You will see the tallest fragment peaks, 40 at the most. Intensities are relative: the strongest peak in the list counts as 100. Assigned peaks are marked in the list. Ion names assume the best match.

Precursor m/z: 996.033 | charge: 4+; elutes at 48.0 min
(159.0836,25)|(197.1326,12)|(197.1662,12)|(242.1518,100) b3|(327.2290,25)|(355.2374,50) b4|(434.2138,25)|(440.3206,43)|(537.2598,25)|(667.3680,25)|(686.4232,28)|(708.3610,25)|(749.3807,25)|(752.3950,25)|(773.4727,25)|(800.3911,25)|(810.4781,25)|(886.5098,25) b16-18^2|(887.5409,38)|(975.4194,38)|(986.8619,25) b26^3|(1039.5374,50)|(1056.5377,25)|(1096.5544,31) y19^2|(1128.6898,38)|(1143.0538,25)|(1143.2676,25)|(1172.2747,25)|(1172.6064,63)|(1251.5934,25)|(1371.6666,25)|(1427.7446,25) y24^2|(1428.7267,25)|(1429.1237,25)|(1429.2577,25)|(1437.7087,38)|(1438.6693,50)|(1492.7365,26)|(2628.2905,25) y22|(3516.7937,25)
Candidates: {"AGILLSPTFVKLISWYDNEFGYSTRVVDLLEHVAK": "60%"}

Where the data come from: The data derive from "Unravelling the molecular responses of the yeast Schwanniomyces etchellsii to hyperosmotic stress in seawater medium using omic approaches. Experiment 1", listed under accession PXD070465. Schwanniomyces etchellsii was grown in freshwater-based (YPD) or seawater-based (SW-YPD) medium and sampled at different growth stages. Proteomes were compared to find molecular features behind its halotolerance. Experimental condition: organism: Schwanniomyces etchellsii; strain: CECT 11406; material: yeast cells. The digesting enzyme was trypsin. The spectra were recorded on TripleTOF 6600+.